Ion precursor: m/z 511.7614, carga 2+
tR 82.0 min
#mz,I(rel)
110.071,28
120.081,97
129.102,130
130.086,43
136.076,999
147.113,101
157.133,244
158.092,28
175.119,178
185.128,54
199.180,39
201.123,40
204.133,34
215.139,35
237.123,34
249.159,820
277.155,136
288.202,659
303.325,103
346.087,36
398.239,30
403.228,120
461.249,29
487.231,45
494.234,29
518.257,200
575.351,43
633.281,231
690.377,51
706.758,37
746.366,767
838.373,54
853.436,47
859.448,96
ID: YIIDDDLR
Conf.: very high, 99%
Elemental formula: C45H71N11O16
Calculated monoisotopic mass: 1021.5080 Da
Precursor error: +0.2 ppm
Intensity explained: 76%
Cleavages seen: 7 of 7
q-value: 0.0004
From protein: Proline--tRNA ligase (proS, B9LA07)
Position in protein: 348-355
Fragment matches:
mz,ion
136.076,imm Y
158.092,y1-NH3
175.119,y1
249.159,a2
277.155,b2
288.202,y2
346.087,int. DDD
403.228,y3
518.257,y4
633.281,y5
746.366,y6
859.448,y7

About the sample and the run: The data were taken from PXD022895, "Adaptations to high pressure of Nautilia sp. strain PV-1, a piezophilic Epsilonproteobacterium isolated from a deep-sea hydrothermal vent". The origin of the sample is Nautilia sp. PV-1. Conditions of this sample: strain: PV-1; material: cells; genome: NZ_CP026530. Proteins were proteolysed with trypsin. Data acquired on Q Exactive HF.